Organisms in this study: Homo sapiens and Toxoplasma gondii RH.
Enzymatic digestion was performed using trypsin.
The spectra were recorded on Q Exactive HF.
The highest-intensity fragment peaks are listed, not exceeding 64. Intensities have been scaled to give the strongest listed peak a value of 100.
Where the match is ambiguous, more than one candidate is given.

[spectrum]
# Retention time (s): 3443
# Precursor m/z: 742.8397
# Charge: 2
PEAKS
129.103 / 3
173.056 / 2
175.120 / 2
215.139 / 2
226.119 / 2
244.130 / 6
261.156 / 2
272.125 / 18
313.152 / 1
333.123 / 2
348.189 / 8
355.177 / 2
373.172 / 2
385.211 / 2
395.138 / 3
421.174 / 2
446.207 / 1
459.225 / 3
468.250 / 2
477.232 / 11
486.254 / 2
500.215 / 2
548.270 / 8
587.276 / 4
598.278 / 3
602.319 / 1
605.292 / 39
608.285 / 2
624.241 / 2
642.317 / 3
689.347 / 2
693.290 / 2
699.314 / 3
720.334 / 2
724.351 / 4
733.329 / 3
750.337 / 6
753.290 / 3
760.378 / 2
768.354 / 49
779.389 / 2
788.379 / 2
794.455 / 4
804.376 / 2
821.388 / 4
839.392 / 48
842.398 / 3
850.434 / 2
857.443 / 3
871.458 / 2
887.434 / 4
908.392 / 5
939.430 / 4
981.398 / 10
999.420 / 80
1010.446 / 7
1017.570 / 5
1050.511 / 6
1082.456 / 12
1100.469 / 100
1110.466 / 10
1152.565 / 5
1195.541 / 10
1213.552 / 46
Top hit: DGVLTC(+57.02)AYGAESNK
Certainty: firm, 99%
Theoretical neutral mass: 1483.6613 Da
Backbone bonds with an ion: 11 of 13
Protein match: SRS36B (BN1205_085460, A0A0F7V5S9)
Species: Toxoplasma gondii
Identified fragments: y10+ (1100.469) | y9+ (999.420) | y7+ (768.354) | y8+ (839.392) | y11+ (1213.552) | y6+ (605.292) | b3+ (272.125) | y10-H2O+ (1082.456) | y4+ (477.232) | y11-H2O+ (1195.541) | y3+ (348.189) | y5+ (548.270) | y7-H2O+ (750.337) | a3+ (244.130) | y8-H2O+ (821.388) | y6-H2O+ (587.276) | y4-H2O+ (459.225) | b7-H2O+ (699.314) | y11-H2O++ (598.278) | y1-H2O+ (129.103) | internal C(+57.02)AY (395.138) | b4+ (385.211) | b5-H2O+ (468.250) | internal LT (215.139) | internal TC(+57.02)A (333.123) | internal YGAE (421.174) | y9++ (500.215) | b5+ (486.254) | y2+ (261.156) | b2+ (173.056) | internal LTC(+57.02)A (446.207)